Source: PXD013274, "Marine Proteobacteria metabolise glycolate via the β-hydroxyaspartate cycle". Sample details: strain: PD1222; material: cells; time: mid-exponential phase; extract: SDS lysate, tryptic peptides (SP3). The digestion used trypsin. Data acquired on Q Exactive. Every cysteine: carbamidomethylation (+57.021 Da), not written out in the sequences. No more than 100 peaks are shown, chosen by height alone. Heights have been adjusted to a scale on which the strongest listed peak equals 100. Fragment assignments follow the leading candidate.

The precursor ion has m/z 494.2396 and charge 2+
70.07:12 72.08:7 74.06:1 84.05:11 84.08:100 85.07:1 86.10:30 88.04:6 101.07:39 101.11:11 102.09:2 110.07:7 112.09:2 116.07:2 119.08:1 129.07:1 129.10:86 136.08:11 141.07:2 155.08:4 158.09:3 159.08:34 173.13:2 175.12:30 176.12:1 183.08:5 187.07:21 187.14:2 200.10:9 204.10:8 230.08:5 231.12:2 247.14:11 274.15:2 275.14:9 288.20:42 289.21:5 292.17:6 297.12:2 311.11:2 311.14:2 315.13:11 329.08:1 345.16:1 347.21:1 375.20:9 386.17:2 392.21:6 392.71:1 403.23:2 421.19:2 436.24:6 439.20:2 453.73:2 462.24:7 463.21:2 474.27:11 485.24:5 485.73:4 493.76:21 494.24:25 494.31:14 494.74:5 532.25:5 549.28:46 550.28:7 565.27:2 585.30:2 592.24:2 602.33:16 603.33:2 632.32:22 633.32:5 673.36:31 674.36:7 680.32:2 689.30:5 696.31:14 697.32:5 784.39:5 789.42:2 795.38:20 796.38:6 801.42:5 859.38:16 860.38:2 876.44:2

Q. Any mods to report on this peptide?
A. Yes, as follows: oxidation on M3.

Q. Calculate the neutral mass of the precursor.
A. Using (m/z − 1.00728) × 2, the mass is 986.465 Da.

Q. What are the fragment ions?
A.
175.12,y1
549.28,y4
275.14,y4++
696.31,y5
859.38,y6
292.17,b2
439.20,b3
158.09,y1-NH3
532.25,y4-NH3
632.32,y5-CH4SO
795.38,y6-CH4SO
274.15,b2-H2O
375.20,b3-CH4SO
421.19,b3-H2O
101.11,a1
462.24,precursor-CH4SO++
485.73,precursor-NH3++
494.24,precursor++
70.07,immonium P
84.08,immonium K-NH3
112.09,immonium R-NH3
136.08,immonium Y
176.12,y1 13C
494.74,precursor++ 13C
550.28,y4 13C
633.32,y5-CH4SO 13C
697.32,y5 13C
796.38,y6-CH4SO 13C
860.38,y6 13C

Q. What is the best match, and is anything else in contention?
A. KYM(+15.99)PYNR, 99%

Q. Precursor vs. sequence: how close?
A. Expected m/z 494.2395; deviation +0.3 ppm.

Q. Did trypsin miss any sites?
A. The missed-cleavage count is 1, with no cut after K1.